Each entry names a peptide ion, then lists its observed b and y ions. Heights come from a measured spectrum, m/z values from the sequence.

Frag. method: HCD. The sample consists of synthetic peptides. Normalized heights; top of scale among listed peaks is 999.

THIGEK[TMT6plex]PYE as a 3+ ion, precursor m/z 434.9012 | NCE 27
148.060 210 y1
239.114 410 b2
269.635 10 b5(2+)
311.124 140 y2
352.198 180 b3
408.177 220 y3
448.264 999 b6(2+)
496.790 110 b7(2+)
538.262 40 b5
578.322 130 b8(2+)

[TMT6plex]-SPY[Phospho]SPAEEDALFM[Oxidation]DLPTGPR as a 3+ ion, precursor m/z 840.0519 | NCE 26
317.202 100 b1
329.193 100 y3
525.258 190 y9(2+)
527.294 999 y5
640.378 220 y6
657.285 80 b3
744.317 340 b4
755.405 260 y7
902.440 340 y8
912.407 480 b6
1041.449 180 b7
1049.508 549 y9
1162.593 180 y10
1170.492 100 b8
1285.519 110 b9
1348.657 70 y12
1356.556 210 b10

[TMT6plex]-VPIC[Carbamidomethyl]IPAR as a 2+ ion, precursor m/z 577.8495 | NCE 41
175.119 330 y1
246.156 10 y2
329.239 579 b1
343.209 180 y3
426.291 30 b2
456.293 70 y4
539.375 180 b3
616.324 130 y5
699.406 220 b4
729.408 60 y6
812.490 60 b5
826.460 999 y7
909.543 10 b6

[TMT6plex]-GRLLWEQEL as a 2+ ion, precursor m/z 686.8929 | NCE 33
132.102 120 y1
261.145 60 y2
335.234 50 b4(2+)
389.203 70 y3
428.274 90 b5(2+)
443.293 100 b2
492.795 569 b6(2+)
556.377 270 b3
556.824 480 b7(2+)
621.346 999 b8(2+)
669.461 150 b4
855.540 90 b5
984.583 170 b6
1112.641 70 b7

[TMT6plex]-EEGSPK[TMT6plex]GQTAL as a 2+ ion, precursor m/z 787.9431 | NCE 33
359.213 272 b1
488.255 318 b2
489.267 45 y5
543.813 272 b6(2+)
544.319 68 y9(2+)
545.277 68 b3
572.324 136 b7(2+)
632.309 272 b4
636.353 568 b8(2+)
686.877 613 b9(2+)
722.396 999 b10(2+)
846.525 23 y6
943.577 272 y7
1030.609 45 y8
1086.620 23 b6
1087.631 204 y9
1216.673 136 y10

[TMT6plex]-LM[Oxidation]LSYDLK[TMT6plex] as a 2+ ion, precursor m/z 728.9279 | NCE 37
343.254 539 b1
376.276 410 y1
489.360 999 y2
490.290 130 b2
603.374 60 b3
604.387 210 y3
690.406 60 b4
767.450 220 y4
853.469 30 b5
854.482 320 y5
967.566 180 y6
968.496 130 b6
1081.580 30 b7
1114.602 30 y7

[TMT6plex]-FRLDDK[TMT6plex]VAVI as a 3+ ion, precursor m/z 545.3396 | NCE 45
132.102 150 y1
231.170 200 y2
267.173 270 b2(2+)
377.239 90 b1
381.229 729 b4(2+)
438.742 999 b5(2+)
617.371 120 b6(2+)
629.390 130 y9(2+)
666.906 150 b7(2+)
702.424 80 b8(2+)
758.534 100 y5
761.451 120 b4
876.478 260 b5

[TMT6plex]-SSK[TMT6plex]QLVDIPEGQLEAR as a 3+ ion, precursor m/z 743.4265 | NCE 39
175.119 130 y1
246.156 200 y2
317.202 40 b1
375.199 20 y3
381.250 50 b3(2+)
404.234 20 b2
445.279 200 b4(2+)
450.233 30 y8(2+)
501.821 210 b5(2+)
551.355 100 b6(2+)
608.869 999 b7(2+)
665.411 140 b8(2+)
673.363 140 y6
713.937 10 b9(2+)
778.458 20 b10(2+)
802.405 50 y7
806.969 10 b11(2+)
870.998 20 b12(2+)
889.551 10 b4
899.458 250 y8
992.062 10 b14(2+)
1012.542 150 y9
1027.580 10 b15(2+)
1127.569 50 y10
1216.730 40 b7
1226.638 20 y11
1329.814 10 b8
1339.722 10 y12